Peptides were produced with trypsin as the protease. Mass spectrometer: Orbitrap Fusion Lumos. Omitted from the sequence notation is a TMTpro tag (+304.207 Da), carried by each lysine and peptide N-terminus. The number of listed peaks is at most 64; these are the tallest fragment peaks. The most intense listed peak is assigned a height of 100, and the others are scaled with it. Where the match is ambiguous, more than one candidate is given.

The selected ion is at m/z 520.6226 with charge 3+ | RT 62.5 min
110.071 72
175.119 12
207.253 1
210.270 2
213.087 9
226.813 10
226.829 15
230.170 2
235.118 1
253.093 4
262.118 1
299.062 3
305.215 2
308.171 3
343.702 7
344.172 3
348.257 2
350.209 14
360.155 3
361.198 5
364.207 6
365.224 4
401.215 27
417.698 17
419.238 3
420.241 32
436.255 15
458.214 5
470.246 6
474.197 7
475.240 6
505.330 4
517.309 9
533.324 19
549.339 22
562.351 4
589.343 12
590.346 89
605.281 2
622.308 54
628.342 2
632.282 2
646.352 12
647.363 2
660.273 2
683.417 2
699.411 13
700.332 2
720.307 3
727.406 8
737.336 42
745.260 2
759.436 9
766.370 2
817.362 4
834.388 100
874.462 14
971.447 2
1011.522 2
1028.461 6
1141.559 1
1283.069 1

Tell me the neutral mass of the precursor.
By the relation M = (m/z − 1.00728) × 3, M is 1558.846 Da.

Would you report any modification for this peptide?
Negative.

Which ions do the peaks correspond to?
* 110.071 = imm H
* 175.119 = y1
* 305.215 = tag ion
* 343.702 = b3^2+
* 401.215 = b4^2+
* 436.255 = b1
* 517.309 = y5
* 549.339 = b2
* 628.342 = y6-18
* 646.352 = y6
* 759.436 = y7
* 874.462 = y8
* 1011.522 = y9

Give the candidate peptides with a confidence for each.
1) MIHDLEATGIR - 0.99
Probably co-isolated: DLGHPDFNWR, charge 3, m/z 520.93; its peaks: y2 361.198, y3 475.240, b2 533.324, b3 590.346, y4 622.308, b4 727.406, y5 737.336, y6 834.388, y7 971.447, y9 1141.559